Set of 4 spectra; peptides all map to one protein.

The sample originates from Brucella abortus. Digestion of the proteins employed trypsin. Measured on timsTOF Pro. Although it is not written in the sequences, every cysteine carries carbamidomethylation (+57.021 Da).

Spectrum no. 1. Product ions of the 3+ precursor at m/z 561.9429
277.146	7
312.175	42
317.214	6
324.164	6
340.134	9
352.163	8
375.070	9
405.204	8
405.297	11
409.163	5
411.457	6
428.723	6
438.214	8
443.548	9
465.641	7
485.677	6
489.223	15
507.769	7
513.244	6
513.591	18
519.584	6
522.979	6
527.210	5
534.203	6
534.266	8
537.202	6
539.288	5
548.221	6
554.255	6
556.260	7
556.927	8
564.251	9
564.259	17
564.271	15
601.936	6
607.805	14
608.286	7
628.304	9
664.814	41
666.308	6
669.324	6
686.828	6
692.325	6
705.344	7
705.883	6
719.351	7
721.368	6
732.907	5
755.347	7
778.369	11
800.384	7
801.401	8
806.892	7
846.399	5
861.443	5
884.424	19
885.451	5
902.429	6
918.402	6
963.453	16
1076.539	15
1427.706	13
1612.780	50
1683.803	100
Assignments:
y2+ +HR	312.175
y4+ +HD	564.259
y6+ +VH	800.384
y7+ +Y	963.453
y8+ +I	1076.539
y10++ +DH	664.814
y11+ +V	1427.706
y12++ +Q	778.369
y13+ +G	1612.780
y13++	806.892
b6+	608.286
b7+ +I	721.368
b8+ +Y	884.424
b12++	686.828
b13++ +H	755.347
y11-H2O++	705.344
precursor-NH3+++	556.260
precursor+	1683.803
internal-VDH	352.163
internal-VHHD	489.223
internal-HHDH	527.210
Assignment: AGQVDHIYVHHDHR
Estimated confidence: 99%
Also possible: none in contention

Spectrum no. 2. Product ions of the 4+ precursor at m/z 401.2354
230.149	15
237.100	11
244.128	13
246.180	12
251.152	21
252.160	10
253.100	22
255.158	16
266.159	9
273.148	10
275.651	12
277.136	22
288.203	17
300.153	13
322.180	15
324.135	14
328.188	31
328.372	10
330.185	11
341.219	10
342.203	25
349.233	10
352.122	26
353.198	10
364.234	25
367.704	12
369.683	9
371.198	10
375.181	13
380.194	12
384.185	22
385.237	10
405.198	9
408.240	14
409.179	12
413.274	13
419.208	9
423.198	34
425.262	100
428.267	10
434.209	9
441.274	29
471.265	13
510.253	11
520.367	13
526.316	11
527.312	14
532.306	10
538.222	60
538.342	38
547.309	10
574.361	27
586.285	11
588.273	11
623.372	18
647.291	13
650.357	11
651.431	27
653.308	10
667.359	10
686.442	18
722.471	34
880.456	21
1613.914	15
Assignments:
y2+ +LR	288.203
y3+ +H	425.262
y4+ +L	538.342
y5+ +L	651.431
y6+ +A	722.471
b2+ +TK	230.149
b5++ +DHA	277.136
b7++ +VD	384.185
b8+ +I	880.456
y3-NH3+	408.240
b7-H2O++	375.181
internal-DIA	300.153
internal-VDI	328.188
internal-LLH	364.234
internal-DHAV	423.198
Assignment: TKDHAVDIALLHLR
Estimated confidence: 99%
Also possible: none in contention

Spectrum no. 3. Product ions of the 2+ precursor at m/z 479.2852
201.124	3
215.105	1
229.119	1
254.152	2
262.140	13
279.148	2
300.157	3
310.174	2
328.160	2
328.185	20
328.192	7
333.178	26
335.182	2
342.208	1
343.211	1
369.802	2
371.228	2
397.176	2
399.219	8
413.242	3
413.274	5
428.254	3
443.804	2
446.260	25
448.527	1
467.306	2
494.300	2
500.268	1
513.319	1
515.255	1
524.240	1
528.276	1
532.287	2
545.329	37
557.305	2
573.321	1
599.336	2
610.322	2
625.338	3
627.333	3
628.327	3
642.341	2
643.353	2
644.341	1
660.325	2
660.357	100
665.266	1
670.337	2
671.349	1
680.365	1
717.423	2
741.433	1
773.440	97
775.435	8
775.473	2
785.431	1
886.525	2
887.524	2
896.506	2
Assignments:
y2+ +DK	262.140
y3+ +A	333.178
y4+ +L	446.260
y5+ +V	545.329
y6+ +D	660.357
y7+ +I	773.440
y8+ +L	886.525
b4+	413.242
y4-H2O+	428.254
y6-H2O+	642.341
b5-H2O+	494.300
internal-ID-CO	201.124
internal-DV	215.105
internal-ID	229.119
internal-LAD	300.157
internal-IDV	328.185
Assignment: ALIDVLADK
Estimated confidence: 99%
Also possible: none in contention

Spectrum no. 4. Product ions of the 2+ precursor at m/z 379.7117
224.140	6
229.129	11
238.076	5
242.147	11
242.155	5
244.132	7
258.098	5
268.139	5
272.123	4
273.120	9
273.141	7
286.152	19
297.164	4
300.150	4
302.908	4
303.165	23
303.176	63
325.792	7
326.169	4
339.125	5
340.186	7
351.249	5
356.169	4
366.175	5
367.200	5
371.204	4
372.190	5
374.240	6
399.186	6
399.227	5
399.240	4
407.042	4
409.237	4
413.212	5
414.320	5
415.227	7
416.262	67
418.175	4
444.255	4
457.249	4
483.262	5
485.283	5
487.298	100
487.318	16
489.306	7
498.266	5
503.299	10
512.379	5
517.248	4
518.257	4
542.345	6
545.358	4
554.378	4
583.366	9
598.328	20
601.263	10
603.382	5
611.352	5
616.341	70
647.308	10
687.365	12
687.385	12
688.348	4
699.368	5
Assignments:
y3+ +GAR	303.176
y4+ +L	416.262
y5+ +A	487.298
y6+ +E	616.341
y7+ +A	687.385
b3+ +AAE	272.123
y2-NH3+	229.129
y3-NH3+	286.152
y4-NH3+	399.240
y6-H2O+	598.328
a3+	244.132
precursor-NH3++	371.204
Assignment: AAEALGAR
Estimated confidence: 99%
Also possible: none in contention

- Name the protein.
  Acetyltransferase, GNAT family (BruAb1_1881, Q57AZ1).

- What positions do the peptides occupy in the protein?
  TKDHAVDIALLHLR (2-15), AAEALGAR (52-59), AGQVDHIYVHHDHR (82-95), ALIDVLADK (102-110).

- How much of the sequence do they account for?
  The peptides cover 45 of the 152 residues, i.e. 30%.